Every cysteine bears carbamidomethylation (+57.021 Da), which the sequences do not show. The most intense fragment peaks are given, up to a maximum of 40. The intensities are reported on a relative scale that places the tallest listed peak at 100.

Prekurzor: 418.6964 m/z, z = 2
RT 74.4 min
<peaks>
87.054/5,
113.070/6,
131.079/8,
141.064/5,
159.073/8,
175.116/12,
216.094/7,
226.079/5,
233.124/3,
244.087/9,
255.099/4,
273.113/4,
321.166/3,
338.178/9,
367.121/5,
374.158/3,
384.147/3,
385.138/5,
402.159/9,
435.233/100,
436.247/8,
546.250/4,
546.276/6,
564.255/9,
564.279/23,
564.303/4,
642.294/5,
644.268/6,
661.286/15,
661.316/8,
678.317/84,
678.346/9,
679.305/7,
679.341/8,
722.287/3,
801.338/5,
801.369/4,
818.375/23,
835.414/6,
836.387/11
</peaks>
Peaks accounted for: y1 at 175.116; y2 at 338.178; y3 at 435.233; y4 at 564.279; y5 at 678.317; b2 at 159.073; b3 at 273.113; b4 at 402.159; y4-H2O at 546.276; y5-NH3 at 661.286; b2-H2O at 141.064; b4-H2O at 384.147; b4-NH3 at 385.138; b6-H2O at 644.268; a2 at 131.079; precursor at 836.387; internal-TN at 216.094; Imm-N at 87.054
Peptide call: GTNEPYR [near certain]
PTMs: none; Elemental formula: C35H53N11O13; Monoisotopic mass: 835.3824 Da; Backbone bonds with an ion: 5 of 6; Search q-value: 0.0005; Source protein: tRNA uridine 5-carboxymethylaminomethyl modification enzyme MnmG (mnmG, P56138); Location: 418-424; Taxon: Helicobacter pylori; Residues whose order the peaks leave open: G1-T2

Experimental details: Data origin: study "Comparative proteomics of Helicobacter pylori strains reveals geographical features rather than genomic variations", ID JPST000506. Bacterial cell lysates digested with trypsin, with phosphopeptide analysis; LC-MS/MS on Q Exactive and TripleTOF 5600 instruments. The sample: organism: Helicobacter pylori. The proteins underwent trypsin digestion.